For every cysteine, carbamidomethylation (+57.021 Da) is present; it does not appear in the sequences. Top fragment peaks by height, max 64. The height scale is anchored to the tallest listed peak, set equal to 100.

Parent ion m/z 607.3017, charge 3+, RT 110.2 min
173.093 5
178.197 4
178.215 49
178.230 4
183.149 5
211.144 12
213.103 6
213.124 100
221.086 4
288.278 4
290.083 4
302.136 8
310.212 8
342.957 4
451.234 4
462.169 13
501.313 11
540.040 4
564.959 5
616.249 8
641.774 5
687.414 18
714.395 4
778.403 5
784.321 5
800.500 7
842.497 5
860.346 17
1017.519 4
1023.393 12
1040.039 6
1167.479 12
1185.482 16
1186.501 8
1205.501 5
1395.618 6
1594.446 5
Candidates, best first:
1) TAECPGPAQDASPLVLPP | 0.90
Modified residues: only the fixed ones | Intensity explained: 51% | Backbone bonds with an ion: 8 of 17 | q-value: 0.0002 | Source protein: Cystatin fetuin-B-type domain-containing protein (EGK_11810, G7MJ29) | Taxon: Macaca mulatta | Measured neutral mass: 1818.883 Da
Labelled peaks: 213.124 y2, 1185.482 b12, 462.169 b4, 211.144 PL internal, 1167.479 b12-H2O, 616.249 b6, 302.136 b3, 310.212 PLV internal, 1395.618 b14, 784.321 b8, 183.149 PL-CO internal, 173.093 b2, 290.083 EC internal, 451.234 PGPAQ internal

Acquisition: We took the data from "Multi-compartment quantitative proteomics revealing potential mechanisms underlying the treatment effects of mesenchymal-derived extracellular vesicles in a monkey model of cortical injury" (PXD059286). Material from Macaca mulatta was analysed. The sample: material: depleted plasma; health: cortical injury of primary motor cortex; time: 14 days after injury (before second infusion). Protease: trypsin. Instrument: Orbitrap Fusion Lumos (fragmentation by HCD).